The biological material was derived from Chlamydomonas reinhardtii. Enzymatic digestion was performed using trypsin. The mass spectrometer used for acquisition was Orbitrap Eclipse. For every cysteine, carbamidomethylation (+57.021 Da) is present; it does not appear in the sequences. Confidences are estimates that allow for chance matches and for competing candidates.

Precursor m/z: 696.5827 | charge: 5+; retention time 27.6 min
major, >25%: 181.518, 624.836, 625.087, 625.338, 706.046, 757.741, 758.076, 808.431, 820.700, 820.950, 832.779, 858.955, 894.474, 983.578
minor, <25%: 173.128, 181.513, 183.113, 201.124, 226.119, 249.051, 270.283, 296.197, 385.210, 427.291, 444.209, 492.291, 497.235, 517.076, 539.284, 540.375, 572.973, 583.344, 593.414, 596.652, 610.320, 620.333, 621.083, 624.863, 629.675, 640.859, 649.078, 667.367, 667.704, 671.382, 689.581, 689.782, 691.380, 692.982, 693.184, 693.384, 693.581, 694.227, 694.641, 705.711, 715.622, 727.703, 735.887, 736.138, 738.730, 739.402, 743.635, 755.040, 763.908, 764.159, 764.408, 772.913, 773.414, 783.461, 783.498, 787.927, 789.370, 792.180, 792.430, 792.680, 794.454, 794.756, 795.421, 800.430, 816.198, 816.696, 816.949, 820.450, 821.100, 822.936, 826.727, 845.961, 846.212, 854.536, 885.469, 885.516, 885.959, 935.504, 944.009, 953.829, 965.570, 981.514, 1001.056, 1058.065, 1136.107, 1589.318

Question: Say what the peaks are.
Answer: 794.454 = y7, 583.344 = y10++ +KSR, 640.859 = y11++ +D, 691.380 = y12++ +T, 772.913 = y13++ +Y, 808.431 = y14++ +A, 858.955 = y15++ +T, 572.973 = y15+++, 894.474 = y16++ +A, 596.652 = y16+++, 944.009 = y17++ +V, 629.675 = y17+++, 667.367 = y18+++ +L, 1058.065 = y19++ +D, 705.711 = y19+++, 738.730 = y20+++ +V, 1136.107 = y21++ +G, 757.741 = y21+++, 800.430 = y22+++ +Q, 832.779 = y23+++ +P, 201.124 = b2 +VT, 427.291 = b4 +LL, 540.375 = b5 +L, 783.498 = b7 +KD, 854.536 = b8 +A, 983.578 = b9 +E, 492.291 = b9++, 763.908 = y13-H2O++, 885.469 = y16-H2O++, 885.959 = y16-NH3++, 183.113 = b2-H2O, 296.197 = b3-H2O, 965.570 = b9-H2O, 173.128 = a2, 692.982 = prec-H2O^5, 693.184 = prec-NH3^5, 226.119 = int(PQ), 385.210 = int(GVDL), 444.209 = int(KDAE), 497.235 = int(PQGVD), 610.320 = int(PQGVDL), 667.704 = y18+++ isotope, 693.384 = prec-NH3^5 isotope, 693.581 = prec-NH3^5 2nd isotope, 706.046 = y19+++ isotope, 758.076 = y21+++ isotope, 764.408 = y13-H2O++ isotope, 773.414 = y13++ isotope

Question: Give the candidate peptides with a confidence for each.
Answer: {"VTLLLKDAEPQGVDLVATAYTDKSRPPPLSQR": 0.99}